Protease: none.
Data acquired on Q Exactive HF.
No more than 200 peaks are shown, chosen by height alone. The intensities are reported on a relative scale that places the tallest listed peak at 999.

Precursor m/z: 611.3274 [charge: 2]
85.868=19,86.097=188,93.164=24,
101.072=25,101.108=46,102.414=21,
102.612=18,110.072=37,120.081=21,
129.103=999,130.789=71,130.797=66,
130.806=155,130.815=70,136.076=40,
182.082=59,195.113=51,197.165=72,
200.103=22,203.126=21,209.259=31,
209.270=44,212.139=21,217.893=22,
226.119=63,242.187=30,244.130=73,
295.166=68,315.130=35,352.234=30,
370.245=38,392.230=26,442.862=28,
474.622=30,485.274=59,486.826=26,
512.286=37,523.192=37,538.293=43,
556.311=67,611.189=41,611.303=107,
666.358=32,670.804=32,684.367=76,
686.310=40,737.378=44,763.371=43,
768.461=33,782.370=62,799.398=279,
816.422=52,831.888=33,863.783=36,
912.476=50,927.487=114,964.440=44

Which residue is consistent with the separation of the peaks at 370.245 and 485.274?
A gap of 115.029 fits aspartate (D), residue mass 115.027.

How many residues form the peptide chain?
Residue count: 10.

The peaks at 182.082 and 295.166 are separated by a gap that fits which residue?
Gap of 113.084 observed, consistent with residue mass 113.084 for leucine or isoleucine (L/I).

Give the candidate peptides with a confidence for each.
KIQDAQDKLY
Chance of being right: 99%
Lower-ranked matches: none

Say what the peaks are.
182.082 y1 | 295.166 y2 | 538.293 y4 | 737.378 y6 | 242.187 b2 | 370.245 b3 | 485.274 b4 | 556.311 b5 | 684.367 b6 | 799.398 b7 | 927.487 b8 | 352.234 b3-H2O | 782.370 b7-NH3 | 512.286 b9-NH3(2+) | 101.108 a1 | 315.130 int(QDA) | 86.097 imm. L/I | 101.072 imm. Q | 136.076 imm. Y

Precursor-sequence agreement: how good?
+0.1 ppm, based on a calculated m/z of 611.3273.

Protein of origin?
Perilipin-2 (PLIN2, Q99541), residues 273 to 282.